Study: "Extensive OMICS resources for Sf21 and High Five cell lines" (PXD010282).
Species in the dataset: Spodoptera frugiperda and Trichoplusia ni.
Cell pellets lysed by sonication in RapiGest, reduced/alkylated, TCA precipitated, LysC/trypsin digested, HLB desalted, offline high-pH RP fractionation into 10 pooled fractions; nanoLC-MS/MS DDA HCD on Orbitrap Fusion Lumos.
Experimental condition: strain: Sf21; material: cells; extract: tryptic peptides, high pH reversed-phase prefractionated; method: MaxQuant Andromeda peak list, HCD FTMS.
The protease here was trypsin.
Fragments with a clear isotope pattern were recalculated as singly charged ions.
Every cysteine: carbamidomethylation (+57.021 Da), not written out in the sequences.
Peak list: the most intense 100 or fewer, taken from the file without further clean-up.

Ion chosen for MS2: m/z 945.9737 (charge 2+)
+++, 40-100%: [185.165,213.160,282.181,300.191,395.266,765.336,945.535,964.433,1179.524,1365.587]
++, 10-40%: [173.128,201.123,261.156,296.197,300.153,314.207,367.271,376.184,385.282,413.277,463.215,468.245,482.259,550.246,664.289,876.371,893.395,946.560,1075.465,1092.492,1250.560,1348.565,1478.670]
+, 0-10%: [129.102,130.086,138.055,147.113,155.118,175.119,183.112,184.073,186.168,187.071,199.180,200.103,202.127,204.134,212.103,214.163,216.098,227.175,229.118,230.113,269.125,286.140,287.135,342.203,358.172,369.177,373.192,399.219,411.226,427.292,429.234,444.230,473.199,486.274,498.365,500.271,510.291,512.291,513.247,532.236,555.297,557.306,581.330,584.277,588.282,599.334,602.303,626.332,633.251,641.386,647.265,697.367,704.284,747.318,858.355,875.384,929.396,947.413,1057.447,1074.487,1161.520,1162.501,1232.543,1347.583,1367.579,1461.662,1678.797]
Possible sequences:
1) VLSIIDASQAQTNSSDGGK | high, 99%
Modified residues: none
Chemical formula: C77H131N23O32
Error: -0.1 ppm
Intensity explained: 80%
Species: Spodoptera frugiperda
Order not shown by the fragments: V1-L2
Ions assigned: y1 (147.11) | y2 (204.13) | y3 (261.16) | y4 (376.18) | y5 (463.22) | y6 (550.25) | y7 (664.29) | y8 (765.34) | y9 (893.40) | y10 (964.43) | y11 (1092.49) | y12 (1179.52) | y13 (1250.56) | y14 (1365.59) | y15 (1478.67) | y17 (1678.80) | b2 (213.16) | b3 (300.19) | b4 (413.28) | b6 (641.39) | y1-H2O (129.10) | y1-NH3 (130.09) | y4-H2O (358.17) | y6-H2O (532.24) | y7-NH3 (647.27) | y9-H2O (875.38) | y9-NH3 (876.37) | y11-H2O (1074.49) | y11-NH3 (1075.47) | y12-H2O (1161.52) | y12-NH3 (1162.50) | y13-H2O (1232.54) | y14-H2O (1347.58) | y14-NH3 (1348.57) | b3-H2O (282.18) | b4-H2O (395.27) | a2 (185.17) | a4 (385.28) | internal LS-CO (173.13) | internal LS-H2O (183.11) | internal DA (187.07) | internal II-CO (199.18) | internal QA (200.10) | internal LS (201.12) | internal QT-H2O (212.10) | internal SQ (216.10) | internal II (227.18) | internal ID (229.12) | internal QT (230.11) | internal ASQ-H2O (269.13) | internal ASQ (287.14) | internal LSI-H2O (296.20) | internal IDA (300.15) | internal LSI (314.21) | internal IID (342.20) | internal LSII (427.29) | internal SIID (429.23) | a2+i (186.17) | internal LS+i (202.13) | b2+i (214.16)